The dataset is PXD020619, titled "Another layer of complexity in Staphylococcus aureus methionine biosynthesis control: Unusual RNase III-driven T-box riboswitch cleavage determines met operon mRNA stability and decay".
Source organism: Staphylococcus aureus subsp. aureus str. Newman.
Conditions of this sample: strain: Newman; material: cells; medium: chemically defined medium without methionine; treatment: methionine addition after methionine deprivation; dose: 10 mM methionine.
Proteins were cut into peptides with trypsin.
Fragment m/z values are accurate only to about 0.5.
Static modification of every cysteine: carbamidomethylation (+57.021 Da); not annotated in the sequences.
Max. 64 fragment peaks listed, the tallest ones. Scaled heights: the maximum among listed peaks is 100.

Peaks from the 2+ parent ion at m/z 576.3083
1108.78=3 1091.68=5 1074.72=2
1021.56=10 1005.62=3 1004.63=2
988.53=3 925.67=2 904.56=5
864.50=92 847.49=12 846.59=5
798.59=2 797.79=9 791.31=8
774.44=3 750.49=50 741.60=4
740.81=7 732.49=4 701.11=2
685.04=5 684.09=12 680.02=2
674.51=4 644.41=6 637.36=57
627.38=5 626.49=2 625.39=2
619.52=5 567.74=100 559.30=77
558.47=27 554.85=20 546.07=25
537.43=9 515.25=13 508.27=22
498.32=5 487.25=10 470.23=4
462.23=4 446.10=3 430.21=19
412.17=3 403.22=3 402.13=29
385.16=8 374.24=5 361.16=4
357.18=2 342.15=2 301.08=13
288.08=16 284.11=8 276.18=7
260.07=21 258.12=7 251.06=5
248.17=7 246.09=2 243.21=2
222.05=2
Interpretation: [Delta:H(2)C(2)]-NFNIEFITK
How sure: 0.80
Peak labels: 567.74 parent-18(2+); 864.50 y(7); 637.36 y(5); 750.49 y(6); 402.13 b(3); 508.27 y(4); 260.07 a(2); 288.08 b(2); 515.25 b(4); 847.49 y(7)-17; 487.25 a(4); 385.16 b(3)-17; 791.31 b(6); 248.17 y(2); 644.41 b(5); 904.56 b(7); 374.24 a(3); 732.49 y(6)-18; 361.16 y(3); 988.53 b(8)-17; 1005.62 b(8); 403.22 b(3) isotope